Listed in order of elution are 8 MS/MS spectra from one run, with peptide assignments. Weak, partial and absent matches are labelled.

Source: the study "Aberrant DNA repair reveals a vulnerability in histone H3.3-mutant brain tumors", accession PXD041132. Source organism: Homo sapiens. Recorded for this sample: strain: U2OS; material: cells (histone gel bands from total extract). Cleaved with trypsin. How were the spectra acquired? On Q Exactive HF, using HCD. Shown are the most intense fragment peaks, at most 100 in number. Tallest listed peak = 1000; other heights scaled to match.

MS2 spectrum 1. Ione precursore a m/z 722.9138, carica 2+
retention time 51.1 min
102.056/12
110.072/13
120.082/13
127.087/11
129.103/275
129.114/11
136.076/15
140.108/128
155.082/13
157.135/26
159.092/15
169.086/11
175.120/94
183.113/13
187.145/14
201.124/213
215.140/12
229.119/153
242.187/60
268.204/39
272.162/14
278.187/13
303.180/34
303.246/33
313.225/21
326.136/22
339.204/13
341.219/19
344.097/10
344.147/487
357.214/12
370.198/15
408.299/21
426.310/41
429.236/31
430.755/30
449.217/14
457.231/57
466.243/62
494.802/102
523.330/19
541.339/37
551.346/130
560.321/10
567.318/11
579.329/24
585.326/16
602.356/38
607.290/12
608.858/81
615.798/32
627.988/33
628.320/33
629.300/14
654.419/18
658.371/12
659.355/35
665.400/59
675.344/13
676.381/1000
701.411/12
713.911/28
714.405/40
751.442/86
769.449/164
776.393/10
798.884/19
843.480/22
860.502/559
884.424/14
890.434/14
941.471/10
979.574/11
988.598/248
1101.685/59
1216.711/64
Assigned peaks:
676.381	y5
860.502	y6
344.147	b3
988.598	y7
201.124	a2
769.449	b6
229.119	b2
551.346	y8²⁺
494.802	y7²⁺
175.120	y1
751.442	b6-H2O
608.858	y9²⁺
1216.711	y9
466.243	y3
242.187	int(LK)
1101.685	y8
665.400	y10²⁺
457.231	b4
426.310	int(LKK(+56.03))
714.405	precursor-NH3²⁺
541.339	int(DLKK(+56.03))
659.355	y5-NH3
303.180	y2
429.236	a4
430.755	y6²⁺
713.911	precursor-H2O²⁺
579.329	y4
843.480	y6-NH3
326.136	b3-H2O
313.225	int(KK(+56.03))
585.326	b5
136.076	imm. Y
449.217	y3-NH3
357.214	int(DLK)
129.114	imm. R
567.318	b5-H2O
Match: DLDLKK(+56.03)PIYQR
Confidence: 90%
Other candidates: none in contention
Molecular formula: C66H109N17O19
Calculated mass: 1443.8086 Da
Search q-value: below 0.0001
Species: Homo sapiens
Order not shown by the fragments: none

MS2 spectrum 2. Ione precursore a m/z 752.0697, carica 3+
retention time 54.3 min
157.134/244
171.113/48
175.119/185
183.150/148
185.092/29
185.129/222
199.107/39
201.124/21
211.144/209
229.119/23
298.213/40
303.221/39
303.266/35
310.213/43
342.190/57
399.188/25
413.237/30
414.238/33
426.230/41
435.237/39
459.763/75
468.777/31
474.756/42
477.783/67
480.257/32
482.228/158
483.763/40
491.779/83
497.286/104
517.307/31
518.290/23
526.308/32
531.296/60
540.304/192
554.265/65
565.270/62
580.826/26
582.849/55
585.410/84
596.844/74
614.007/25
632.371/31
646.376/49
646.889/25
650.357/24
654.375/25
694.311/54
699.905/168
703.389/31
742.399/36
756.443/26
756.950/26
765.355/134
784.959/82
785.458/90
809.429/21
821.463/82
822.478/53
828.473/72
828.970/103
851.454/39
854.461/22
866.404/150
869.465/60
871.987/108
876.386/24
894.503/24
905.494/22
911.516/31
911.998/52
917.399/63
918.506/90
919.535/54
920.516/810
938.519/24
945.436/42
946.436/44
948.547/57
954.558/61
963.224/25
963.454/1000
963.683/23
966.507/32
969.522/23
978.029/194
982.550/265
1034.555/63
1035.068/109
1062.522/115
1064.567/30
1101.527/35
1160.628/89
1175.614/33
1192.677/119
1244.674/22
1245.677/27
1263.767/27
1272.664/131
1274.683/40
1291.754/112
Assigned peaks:
963.454	y8
982.550	b9
157.134	a1
211.144	int(IP)
540.304	b10²⁺
175.119	y1
482.228	y8²⁺
866.404	y7
183.150	int(IP-CO)
765.355	y6
1272.664	y11
1192.677	b11
1062.522	y9
1291.754	b12
491.779	b9²⁺
596.844	b11²⁺
565.270	y4
954.558	a9
869.465	b8
531.296	b10-H2O²⁺
694.311	y5
646.376	b12²⁺
171.113	int(PT-CO)
946.436	y8-NH3
310.213	int(PIV)
945.436	y8-H2O
426.230	b8-H2O²⁺
435.237	b8²⁺
851.454	b8-H2O
199.107	int(PT)
1175.614	y10
517.307	b4
1263.767	a12
399.188	int(PTAE)
654.375	b5
Match: K(+56.03)FGKHGGTIPIVPTAEFQDR
Confidence: 55%
Other candidates: (+56.03)-KFGKHGGTIPIVPTAEFQDR [30%]; anything else [15%]
Species: Homo sapiens

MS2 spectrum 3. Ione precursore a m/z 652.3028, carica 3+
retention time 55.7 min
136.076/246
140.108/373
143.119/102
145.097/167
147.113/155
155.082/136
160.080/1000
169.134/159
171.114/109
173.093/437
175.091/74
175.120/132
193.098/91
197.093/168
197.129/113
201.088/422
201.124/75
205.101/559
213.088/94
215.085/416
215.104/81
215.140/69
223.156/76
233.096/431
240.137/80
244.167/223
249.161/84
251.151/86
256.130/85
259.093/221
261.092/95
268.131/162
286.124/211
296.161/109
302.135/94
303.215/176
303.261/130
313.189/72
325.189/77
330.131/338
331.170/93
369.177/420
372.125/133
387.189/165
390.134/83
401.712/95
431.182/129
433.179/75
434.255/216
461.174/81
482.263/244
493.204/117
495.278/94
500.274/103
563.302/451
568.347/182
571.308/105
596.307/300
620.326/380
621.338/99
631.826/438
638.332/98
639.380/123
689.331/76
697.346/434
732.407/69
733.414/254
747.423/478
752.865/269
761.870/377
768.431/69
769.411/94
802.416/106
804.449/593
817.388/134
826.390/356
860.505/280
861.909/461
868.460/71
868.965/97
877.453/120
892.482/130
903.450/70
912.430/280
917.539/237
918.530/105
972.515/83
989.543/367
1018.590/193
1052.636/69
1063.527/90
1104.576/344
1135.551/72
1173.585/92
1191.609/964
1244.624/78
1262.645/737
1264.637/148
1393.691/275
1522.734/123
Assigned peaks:
1191.609	y9
1262.645	y10
205.101	a2
747.423	y5
861.909	y14²⁺
563.302	y4
631.826	y10²⁺
173.093	int(TA)
697.346	y11²⁺
233.096	b2
201.088	int(AE)
215.085	b2-H2O
761.870	y12²⁺
989.543	y7
826.390	y13²⁺
1104.576	y8
330.131	int(AEE)
596.307	y9²⁺
860.505	y6
912.430	y15²⁺
1393.691	y11
752.865	y12-H2O²⁺
259.093	int(EE)
434.255	y3
286.124	b3-H2O
303.215	y2
145.097	int(TA-CO)
147.113	y1
155.082	int(TA-H2O)
817.388	y13-H2O²⁺
372.125	int(EEM-H2O)
431.182	int(TAEE)
1522.734	y12
261.092	int(EM)
302.135	int(TAE)
495.278	y7²⁺
390.134	int(EEM)
972.515	y7-NH3
461.174	int(AEEM)
1244.624	y10-H2O
433.179	b4
Match: MTAEEMASDELK(+56.03)EMRK
Confidence: 90%
Other candidates: none in contention
Molecular formula: C79H135N21O30S3
Calculated mass: 1953.8846 Da
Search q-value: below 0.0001
Species: Homo sapiens
Order not shown by the fragments: none

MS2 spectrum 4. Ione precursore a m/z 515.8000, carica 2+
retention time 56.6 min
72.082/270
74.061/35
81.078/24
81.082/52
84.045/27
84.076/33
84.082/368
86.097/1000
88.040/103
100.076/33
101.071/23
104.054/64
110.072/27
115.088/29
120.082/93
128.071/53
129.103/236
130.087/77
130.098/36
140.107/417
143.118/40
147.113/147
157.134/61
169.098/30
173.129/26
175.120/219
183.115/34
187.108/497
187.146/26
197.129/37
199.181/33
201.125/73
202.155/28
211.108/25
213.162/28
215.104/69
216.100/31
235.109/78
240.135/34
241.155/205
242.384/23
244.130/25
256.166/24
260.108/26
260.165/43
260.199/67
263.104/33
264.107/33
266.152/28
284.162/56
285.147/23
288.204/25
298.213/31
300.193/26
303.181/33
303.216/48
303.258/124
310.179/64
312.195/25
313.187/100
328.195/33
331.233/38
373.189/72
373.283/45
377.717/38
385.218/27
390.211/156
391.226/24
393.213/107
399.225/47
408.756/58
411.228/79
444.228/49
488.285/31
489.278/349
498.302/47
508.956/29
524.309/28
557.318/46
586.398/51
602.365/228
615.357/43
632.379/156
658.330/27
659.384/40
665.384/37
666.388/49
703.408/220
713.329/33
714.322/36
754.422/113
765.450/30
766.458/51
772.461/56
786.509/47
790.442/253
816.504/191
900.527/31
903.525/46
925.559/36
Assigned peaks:
86.097	imm. L/I
187.108	a2
84.082	imm. K-NH3
72.082	imm. V
129.103	y1-H2O
816.504	y6
632.379	y5
147.113	y1
88.040	a1
130.087	y1-NH3
215.104	b2
260.199	y2
104.054	imm. M
408.756	y6²⁺
444.228	int(K(+56.03)QM)
399.225	b3
557.318	int(K(+56.03)QML)
373.283	y3
615.357	y5-NH3
84.045	imm. Q-NH3
658.330	b5
101.071	imm. Q
Match: DVK(+56.03)QMLLK
Confidence: 45%
Other candidates: anything else [55%]

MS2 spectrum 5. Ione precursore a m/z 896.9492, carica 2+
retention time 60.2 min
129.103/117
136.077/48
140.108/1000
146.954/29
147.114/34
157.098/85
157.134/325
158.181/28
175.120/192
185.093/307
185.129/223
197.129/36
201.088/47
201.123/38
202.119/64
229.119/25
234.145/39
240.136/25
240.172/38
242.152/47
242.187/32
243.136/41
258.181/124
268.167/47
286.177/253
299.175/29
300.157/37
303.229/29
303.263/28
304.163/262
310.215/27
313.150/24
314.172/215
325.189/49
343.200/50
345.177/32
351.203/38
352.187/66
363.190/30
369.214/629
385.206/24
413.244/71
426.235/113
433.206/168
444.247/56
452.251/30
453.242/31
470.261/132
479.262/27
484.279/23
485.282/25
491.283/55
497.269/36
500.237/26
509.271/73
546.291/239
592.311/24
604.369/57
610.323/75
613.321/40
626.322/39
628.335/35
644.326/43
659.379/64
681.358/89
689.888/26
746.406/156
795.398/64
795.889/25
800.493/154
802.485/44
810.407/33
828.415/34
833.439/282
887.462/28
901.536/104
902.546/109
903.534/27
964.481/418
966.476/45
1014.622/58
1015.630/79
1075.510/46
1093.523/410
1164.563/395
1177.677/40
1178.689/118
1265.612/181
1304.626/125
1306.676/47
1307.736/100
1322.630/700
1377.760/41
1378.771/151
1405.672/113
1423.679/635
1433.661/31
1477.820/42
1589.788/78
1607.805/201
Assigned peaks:
1322.630	y12
1423.679	y13
964.481	y8
1093.523	y9
1164.563	y10
833.439	y7
304.163	y2
546.291	y4
175.120	y1
1265.612	y11
433.206	y3
746.406	y6
1304.626	y12-H2O
1405.672	y13-H2O
659.379	y5
242.152	b2
1075.510	y9-H2O
Match: LQKTGTAEMSSILEER
Confidence: 90%
Other candidates: none in contention
Molecular formula: C74H129N21O28S
Calculated mass: 1791.9037 Da
Species: Homo sapiens
Termini: one end was not made by the enzyme
Order not shown by the fragments: L1-Q2

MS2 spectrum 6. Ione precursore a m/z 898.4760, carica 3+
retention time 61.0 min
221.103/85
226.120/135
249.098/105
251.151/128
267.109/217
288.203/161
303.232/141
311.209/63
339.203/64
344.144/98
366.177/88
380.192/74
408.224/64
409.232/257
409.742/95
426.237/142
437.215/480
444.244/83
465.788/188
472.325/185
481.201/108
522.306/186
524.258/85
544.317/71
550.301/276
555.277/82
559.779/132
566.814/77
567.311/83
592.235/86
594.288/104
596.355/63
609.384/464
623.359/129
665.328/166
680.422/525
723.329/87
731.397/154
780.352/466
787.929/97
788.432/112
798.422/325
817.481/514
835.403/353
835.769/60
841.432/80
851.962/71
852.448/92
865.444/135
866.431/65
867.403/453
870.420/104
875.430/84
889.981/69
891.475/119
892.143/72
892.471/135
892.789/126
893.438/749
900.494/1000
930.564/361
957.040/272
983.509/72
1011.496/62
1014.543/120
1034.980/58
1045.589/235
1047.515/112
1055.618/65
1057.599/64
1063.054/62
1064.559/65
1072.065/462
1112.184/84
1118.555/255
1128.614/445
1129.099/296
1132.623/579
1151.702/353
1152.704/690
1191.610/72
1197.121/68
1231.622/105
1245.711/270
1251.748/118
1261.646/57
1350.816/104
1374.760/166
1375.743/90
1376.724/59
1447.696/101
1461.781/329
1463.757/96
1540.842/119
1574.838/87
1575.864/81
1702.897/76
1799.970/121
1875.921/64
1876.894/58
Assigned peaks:
900.494	y16²⁺
893.438	b8
1132.623	y9
680.422	y5
817.481	y6
437.215	b4
780.352	b7
609.384	y4
1072.065	y19²⁺
1128.614	y20²⁺
930.564	y7
1461.781	y12
798.422	y21³⁺
550.301	b5
957.040	y17²⁺
1245.711	y10
1118.555	b11
1045.589	y8
267.109	int(EH)
465.788	y7²⁺
522.306	a5
472.325	y3
1374.760	y11
665.328	b6
288.203	y2
731.397	y12²⁺
426.237	int(PGALS)
865.444	a8
892.471	precursor-NH3³⁺
226.120	int(PGA)
559.779	b11²⁺
623.359	y10²⁺
251.151	int(HL)
1799.970	y16
1014.543	y18²⁺
891.475	y16-H2O²⁺
788.432	y13²⁺ isotope
1047.515	b10
481.201	int(HLDD)
1231.622	b12
249.098	int(EH-H2O)
1447.696	b14
344.144	int(LDD)
787.929	y13²⁺
366.177	int(VEH)
1574.838	y13
524.258	b10²⁺
875.430	b8-H2O
567.311	y9²⁺ isotope
555.277	int(PGALSE)
566.814	y9²⁺
1702.897	y15
380.192	int(EHL)
892.143	precursor-H2O³⁺
851.962	y15²⁺
1197.121	y21²⁺
339.203	int(LPGA)
1875.921	b18
1063.054	y19-H2O²⁺
1261.646	y22²⁺
Match: AVEHLDDLPGALSELSDLHAHK(+56.03)LR picked at isotope +1
Confidence: 90%
Other candidates: none in contention
Molecular formula: C118H190N34O38
Calculated mass: 2691.3980 Da
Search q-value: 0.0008
Species: Bos taurus
Order not shown by the fragments: A1-V2, L23-R24

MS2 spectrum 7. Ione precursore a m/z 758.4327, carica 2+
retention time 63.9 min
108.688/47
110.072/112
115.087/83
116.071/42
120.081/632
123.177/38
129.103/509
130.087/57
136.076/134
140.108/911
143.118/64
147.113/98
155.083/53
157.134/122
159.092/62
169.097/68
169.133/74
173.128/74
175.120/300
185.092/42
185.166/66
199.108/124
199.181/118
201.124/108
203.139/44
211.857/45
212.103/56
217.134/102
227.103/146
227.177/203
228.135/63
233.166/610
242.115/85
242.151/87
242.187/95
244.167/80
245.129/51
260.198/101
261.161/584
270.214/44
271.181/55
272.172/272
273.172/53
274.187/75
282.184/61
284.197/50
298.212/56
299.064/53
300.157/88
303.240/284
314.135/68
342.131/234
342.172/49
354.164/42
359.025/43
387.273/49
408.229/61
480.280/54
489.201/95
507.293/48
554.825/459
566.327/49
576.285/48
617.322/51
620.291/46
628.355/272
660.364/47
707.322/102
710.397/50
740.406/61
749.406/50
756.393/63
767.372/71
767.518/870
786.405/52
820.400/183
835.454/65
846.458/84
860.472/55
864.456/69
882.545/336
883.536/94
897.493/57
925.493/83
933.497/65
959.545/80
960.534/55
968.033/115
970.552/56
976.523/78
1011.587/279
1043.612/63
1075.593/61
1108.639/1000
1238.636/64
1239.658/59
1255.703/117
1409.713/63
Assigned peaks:
1108.639	y9
767.518	y6
120.081	imm. F
233.166	a2
261.161	b2
554.825	y9²⁺
882.545	y7
175.120	y1
1011.587	y8
628.355	y10²⁺
342.131	int(PED)
227.103	int(PE)
199.108	int(PE-CO)
1255.703	y10
217.134	int(FP-CO)
489.201	int(FPED)
274.187	y2
408.229	b3
298.212	int(K(+56.03)I)
245.129	int(FP)
284.197	int(VK(+56.03))
387.273	y3
Match: LFFPEDPVK(+56.03)IVR
Confidence: 90%
Other candidates: none in contention
Molecular formula: C74H114N16O18
Calculated mass: 1514.8497 Da
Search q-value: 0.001
Species: Homo sapiens
Order not shown by the fragments: L1-F2, P7-K9

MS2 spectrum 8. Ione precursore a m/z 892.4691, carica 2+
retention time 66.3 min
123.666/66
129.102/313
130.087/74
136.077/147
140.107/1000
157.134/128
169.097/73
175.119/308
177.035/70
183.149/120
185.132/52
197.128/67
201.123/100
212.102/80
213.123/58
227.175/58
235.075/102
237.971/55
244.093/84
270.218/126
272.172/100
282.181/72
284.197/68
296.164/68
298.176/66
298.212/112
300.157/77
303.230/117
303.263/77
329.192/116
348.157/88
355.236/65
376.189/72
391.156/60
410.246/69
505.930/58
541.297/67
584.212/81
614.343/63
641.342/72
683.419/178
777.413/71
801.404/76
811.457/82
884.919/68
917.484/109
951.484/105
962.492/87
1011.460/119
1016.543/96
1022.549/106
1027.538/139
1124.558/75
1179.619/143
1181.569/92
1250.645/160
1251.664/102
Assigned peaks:
175.119	y1
1250.645	y12
136.077	imm. Y
1179.619	y11
329.192	y3
917.484	y9
235.075	b2
1016.543	y10
348.157	b3
Match: M(+15.99)SIK(+56.03)AYVSTLMGVPGR picked at isotope +2
Confidence: 90%
Other candidates: none in contention
Molecular formula: C78H132N20O23S2
Calculated mass: 1780.9216 Da
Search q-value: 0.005
Species: Homo sapiens
Order not shown by the fragments: M1-S2, S8-V13, P14-G15